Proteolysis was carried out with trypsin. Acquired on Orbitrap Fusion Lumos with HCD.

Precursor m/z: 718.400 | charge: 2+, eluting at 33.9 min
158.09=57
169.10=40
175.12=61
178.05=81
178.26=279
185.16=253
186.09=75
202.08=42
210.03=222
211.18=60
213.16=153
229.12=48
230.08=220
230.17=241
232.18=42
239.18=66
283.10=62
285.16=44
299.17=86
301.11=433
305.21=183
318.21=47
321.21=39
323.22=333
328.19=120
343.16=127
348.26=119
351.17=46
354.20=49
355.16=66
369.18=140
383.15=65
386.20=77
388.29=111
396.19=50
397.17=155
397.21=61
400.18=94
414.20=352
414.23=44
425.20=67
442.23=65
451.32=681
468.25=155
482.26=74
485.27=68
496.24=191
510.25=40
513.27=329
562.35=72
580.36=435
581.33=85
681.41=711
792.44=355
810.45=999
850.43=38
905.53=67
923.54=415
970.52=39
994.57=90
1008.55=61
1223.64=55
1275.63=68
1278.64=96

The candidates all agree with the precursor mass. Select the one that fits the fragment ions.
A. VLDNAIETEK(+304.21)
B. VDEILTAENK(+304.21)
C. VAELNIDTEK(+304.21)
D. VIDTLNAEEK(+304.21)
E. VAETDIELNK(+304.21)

A

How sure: 99%
Peak assignments: 158.09 int. NA-CO, 185.16 a2, 186.09 int. NA, 202.08 int. DN-CO, 213.16 b2, 229.12 int. LD, 230.08 int. DN, 299.17 int. NAI, 301.11 int. DNA, 305.21 tag ion, 328.19 b3, 343.16 int. LDN, 414.20 int. LDNA, 425.20 b4-NH3, 442.23 b4, 451.32 y1, 485.27 a5, 496.24 b5-NH3, 513.27 b5, 562.35 y2-H2O, 580.36 y2, 681.41 y3, 792.44 y4-H2O, 810.45 y4, 905.53 y5-H2O, 923.54 y5, 994.57 y6, 1223.64 y8